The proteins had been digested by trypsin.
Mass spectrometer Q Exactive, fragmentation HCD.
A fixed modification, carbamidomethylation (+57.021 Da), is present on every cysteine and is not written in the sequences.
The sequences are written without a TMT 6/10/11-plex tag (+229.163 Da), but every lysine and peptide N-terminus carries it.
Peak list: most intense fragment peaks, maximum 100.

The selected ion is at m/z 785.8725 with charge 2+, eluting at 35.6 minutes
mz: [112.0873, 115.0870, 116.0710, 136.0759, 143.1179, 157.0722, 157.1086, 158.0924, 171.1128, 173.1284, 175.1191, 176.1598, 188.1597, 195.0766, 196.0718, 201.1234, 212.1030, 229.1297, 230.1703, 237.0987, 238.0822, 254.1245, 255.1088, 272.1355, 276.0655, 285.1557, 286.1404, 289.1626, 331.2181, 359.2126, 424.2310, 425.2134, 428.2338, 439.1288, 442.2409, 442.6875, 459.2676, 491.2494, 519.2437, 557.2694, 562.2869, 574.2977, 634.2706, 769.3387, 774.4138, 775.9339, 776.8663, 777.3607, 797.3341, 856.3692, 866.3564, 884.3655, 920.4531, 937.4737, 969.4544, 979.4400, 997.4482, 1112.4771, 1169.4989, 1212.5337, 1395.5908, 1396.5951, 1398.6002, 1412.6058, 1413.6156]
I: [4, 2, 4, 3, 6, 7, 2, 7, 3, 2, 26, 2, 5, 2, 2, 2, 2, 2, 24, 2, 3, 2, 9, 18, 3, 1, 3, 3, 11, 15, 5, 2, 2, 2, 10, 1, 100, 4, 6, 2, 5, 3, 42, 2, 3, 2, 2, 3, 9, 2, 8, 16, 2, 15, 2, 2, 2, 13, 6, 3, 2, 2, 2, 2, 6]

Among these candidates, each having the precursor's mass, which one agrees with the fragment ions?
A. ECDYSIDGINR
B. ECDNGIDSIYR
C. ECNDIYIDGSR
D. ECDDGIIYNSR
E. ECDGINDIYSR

Final answer: A, ECDYSIDGINR.

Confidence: 99%
Marked peaks:
459.2676 → y4
634.2706 → b3
175.1191 → y1
230.1703 → cleaved tag
272.1355 → y2-NH3
884.3655 → b5
359.2126 → b1
937.4737 → y8
1112.4771 → b7
331.2181 → a1
442.2409 → y4-NH3
797.3341 → b4
866.3564 → b5-H2O
158.0924 → y1-NH3
519.2437 → b2
143.1179 → int(GI-CO)
1169.4989 → b8
112.0873 → imm(R-NH3)
491.2494 → a2
289.1626 → y2
171.1128 → int(GI)
1212.5337 → y10
136.0759 → imm(Y)
774.4138 → y7
574.2977 → y5
777.3607 → prec-NH3++
286.1404 → int(IDG)
276.0655 → int(CD)
856.3692 → a5
979.4400 → b6-H2O
969.4544 → a6
157.1086 → y1-H2O
997.4482 → b6
769.3387 → a4
201.1234 → int(SI)
439.1288 → int(CDY)
776.8663 → prec-H2O++
173.1284 → int(SI-CO)
920.4531 → y8-NH3
557.2694 → y5-NH3
285.1557 → int(GIN)